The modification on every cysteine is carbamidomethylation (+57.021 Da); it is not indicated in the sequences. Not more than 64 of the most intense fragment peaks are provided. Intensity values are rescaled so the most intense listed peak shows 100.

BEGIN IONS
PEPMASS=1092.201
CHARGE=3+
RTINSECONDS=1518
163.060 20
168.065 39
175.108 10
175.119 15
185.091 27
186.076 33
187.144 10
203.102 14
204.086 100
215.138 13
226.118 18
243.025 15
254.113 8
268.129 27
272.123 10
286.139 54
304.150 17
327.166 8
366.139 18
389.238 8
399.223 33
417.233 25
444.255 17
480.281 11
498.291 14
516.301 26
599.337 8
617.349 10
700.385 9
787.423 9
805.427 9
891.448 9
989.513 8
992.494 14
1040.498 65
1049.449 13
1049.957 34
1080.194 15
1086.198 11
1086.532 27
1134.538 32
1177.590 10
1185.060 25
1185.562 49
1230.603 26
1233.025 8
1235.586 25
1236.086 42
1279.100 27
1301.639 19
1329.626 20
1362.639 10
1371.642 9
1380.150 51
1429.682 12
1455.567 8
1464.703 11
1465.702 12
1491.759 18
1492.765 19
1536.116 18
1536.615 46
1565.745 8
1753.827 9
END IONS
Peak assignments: 175.11 [a2], 175.12 [y1], 185.09 [b2-H2O], 187.14 [int TL-CO], 203.10 [b2], 215.14 [int TL], 226.12 [int PQ], 286.14 [b3-H2O], 304.15 [b3], 327.17 [int TPQ], 389.24 [a4], 399.22 [b4-H2O], 417.23 [b4], 444.26 [y4], 498.29 [b5-H2O], 516.30 [b5], 599.34 [b6-H2O], 617.35 [b6], 700.39 [b7-H2O], 787.42 [b8-H2O], 805.43 [b8], 891.45 [y9], 989.51 [b10-H2O], 992.49 [y10], 1040.50 [y20²⁺], 1086.20 [p-H2O³⁺], 1086.53 [p-NH3³⁺], 1134.54 [y22²⁺], 1177.59 [b12-H2O], 1185.06 [y23²⁺], 1185.56 [y23²⁺+i], 1230.60 [y12], 1235.59 [y24²⁺], 1236.09 [b24²⁺], 1279.10 [y25²⁺], 1301.64 [y13], 1329.63 [y26²⁺], 1371.64 [b27-H2O²⁺], 1380.15 [y27²⁺], 1429.68 [y28²⁺], 1464.70 [y14], 1465.70 [y14+i], 1565.75 [y15], 1753.83 [y17]
Peptide candidates:
#1 TTTLVTTSTTSTPQTSTTYAHTTSTTSAPTAR (confidence 99%)
Elemental formula: C135H224N38O56 | Monoisotopic mass: 3273.5848 Da | Explained intensity: 65% | Bond coverage: 20 of 31 | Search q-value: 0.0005 | Neutral mass: 3273.581 Da | Residues the ladder does not order: S11-T12, P13-T15, S16-T17, H21-T22, T25-A28, P29-A31

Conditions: The digestion used trypsin. Fragmentation by HCD.